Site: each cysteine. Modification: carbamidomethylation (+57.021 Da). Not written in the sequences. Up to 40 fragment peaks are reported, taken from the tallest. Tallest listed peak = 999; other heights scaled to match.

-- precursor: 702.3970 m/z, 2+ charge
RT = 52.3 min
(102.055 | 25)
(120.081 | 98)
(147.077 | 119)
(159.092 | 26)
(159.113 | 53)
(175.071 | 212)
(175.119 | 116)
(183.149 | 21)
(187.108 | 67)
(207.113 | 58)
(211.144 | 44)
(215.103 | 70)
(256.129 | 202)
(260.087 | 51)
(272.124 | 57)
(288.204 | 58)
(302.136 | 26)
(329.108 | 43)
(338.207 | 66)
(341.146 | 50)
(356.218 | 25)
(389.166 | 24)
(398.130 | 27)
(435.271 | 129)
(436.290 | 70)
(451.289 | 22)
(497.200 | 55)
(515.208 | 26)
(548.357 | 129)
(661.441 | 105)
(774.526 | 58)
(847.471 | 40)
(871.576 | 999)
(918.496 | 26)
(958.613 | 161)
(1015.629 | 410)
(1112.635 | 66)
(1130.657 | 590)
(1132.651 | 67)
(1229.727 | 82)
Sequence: SSVDGSPLLLFLR - very high
Mods: none; Calculated monoisotopic mass: 1402.7820 Da; Precursor mass error: -1.8 ppm; Explained intensity: 88%; Source protein: Nucleolar protein 9 (NOP9, Q86U38); Organism: Homo sapiens; Stretches of unproven order: none
What each peak is:
120.081  immonium F
147.077  a2
159.113  int SV-CO
175.071  b2
175.119  y1
183.149  int PL-CO
187.108  int SV
211.144  int PL
215.103  int VD
256.129  b3-H2O
260.087  int DGS
272.124  int VDG
288.204  y2
302.136  int SVD
389.166  b4
435.271  y3
436.290  y7++
515.208  b6-H2O
548.357  y4
661.441  y5
774.526  y6
871.576  y7
958.613  y8
1015.629  y9
1112.635  y10-H2O
1130.657  y10
1229.727  y11

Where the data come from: The sample derives from Homo sapiens. Sample details: run type: fraction series; strain: Hep3B; material: cells; health: hepatocellular carcinoma; method: Q Exactive, data-dependent LC-MS/MS; fraction: fraction 18. Frag. method: HCD.